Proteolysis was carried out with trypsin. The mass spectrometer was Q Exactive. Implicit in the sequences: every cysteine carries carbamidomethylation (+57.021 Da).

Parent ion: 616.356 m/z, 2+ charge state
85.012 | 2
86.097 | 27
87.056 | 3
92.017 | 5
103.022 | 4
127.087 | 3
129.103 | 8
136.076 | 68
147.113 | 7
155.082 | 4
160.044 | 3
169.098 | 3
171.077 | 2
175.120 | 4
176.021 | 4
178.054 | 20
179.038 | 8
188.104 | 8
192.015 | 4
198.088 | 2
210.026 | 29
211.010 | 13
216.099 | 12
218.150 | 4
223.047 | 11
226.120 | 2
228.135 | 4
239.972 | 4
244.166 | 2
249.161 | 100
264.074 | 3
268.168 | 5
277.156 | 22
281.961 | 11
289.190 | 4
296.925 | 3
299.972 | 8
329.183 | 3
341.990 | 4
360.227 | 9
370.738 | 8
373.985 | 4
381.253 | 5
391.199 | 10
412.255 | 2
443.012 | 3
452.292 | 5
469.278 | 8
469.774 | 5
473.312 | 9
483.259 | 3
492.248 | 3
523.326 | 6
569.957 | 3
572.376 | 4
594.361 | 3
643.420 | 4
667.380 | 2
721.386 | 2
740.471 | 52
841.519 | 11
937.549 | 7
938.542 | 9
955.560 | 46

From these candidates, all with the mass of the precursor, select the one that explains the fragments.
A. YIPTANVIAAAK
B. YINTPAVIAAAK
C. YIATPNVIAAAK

B - YINTPAVIAAAK. Count of matched b and y ions: 8 for A, 14 for B and 8 for C.

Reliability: high, 99%
Peak annotations:
immonium L/I	86.097
immonium N	87.056
y1-H2O	129.103
immonium Y	136.076
y1	147.113
internal PA	169.098
internal NT-CO	188.104
internal NT-H2O	198.088
internal NT	216.099
y2	218.150
internal IN	228.135
a2	249.161
internal PAV	268.168
b2	277.156
y3	289.190
internal INT	329.183
y4	360.227
y8++	370.738
internal PAVI	381.253
b3	391.199
y9-H2O++	412.255
internal PAVIA	452.292
y10-H2O++	469.278
y10-NH3++	469.774
y5	473.312
b4	492.248
internal PAVIAA	523.326
y6	572.376
y7	643.420
y8	740.471
y9	841.519
y10-H2O	937.549
y10-NH3	938.542
y10	955.560